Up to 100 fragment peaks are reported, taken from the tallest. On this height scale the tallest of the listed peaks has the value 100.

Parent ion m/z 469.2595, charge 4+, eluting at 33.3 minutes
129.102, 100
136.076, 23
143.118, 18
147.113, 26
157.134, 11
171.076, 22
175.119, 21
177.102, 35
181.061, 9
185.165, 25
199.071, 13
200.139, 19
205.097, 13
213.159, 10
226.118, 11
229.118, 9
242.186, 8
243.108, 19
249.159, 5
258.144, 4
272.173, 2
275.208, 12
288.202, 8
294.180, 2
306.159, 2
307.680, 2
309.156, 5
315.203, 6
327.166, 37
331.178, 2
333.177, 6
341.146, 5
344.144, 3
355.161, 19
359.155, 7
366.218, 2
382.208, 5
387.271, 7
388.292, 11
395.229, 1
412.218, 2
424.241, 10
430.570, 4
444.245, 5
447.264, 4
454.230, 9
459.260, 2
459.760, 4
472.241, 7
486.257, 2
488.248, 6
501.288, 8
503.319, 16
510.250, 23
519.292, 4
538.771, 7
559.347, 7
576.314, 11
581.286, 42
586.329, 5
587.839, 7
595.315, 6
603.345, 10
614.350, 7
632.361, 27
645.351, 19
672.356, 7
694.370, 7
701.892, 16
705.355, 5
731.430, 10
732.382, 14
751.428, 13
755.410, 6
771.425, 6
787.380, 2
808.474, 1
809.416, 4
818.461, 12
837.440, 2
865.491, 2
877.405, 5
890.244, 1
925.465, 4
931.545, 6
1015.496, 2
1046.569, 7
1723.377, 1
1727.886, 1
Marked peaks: 129.102 y(1)-18, 632.361 y(5), 147.113 y(1), 645.351 y(11)^2, 355.161 b(4)-18, 701.892 y(12)^2, 503.319 y(4), 751.428 y(13)^2, 199.071 b(2)-18, 275.208 y(2), 818.461 y(7), 388.292 y(3), 731.430 y(6), 454.230 b(5)-18, 501.288 y(13)^3, 587.839 y(10)^2, 1046.569 y(9), 359.155 internal DKD, 472.241 b(5), 614.350 y(5)-18, 931.545 y(8), 444.245 a(5), 925.465 b(9)-18, 430.570 y(11)^3, 344.144 internal VED, 307.680 y(5)-18^2, 366.218 y(6)^2, 486.257 internal EDLK
Peptide call: ESGVVLDKDLSVEDLKK, 99%
Formula: C81H140N20O30
Monoisotopic mass: 1873.0044 Da
Intensity explained: 40%
Observed mass: 1873.009 Da
Stretches of unproven order: E1-V4

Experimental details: Enzyme used for proteolysis: trypsin. Data were collected on Q Exactive HF.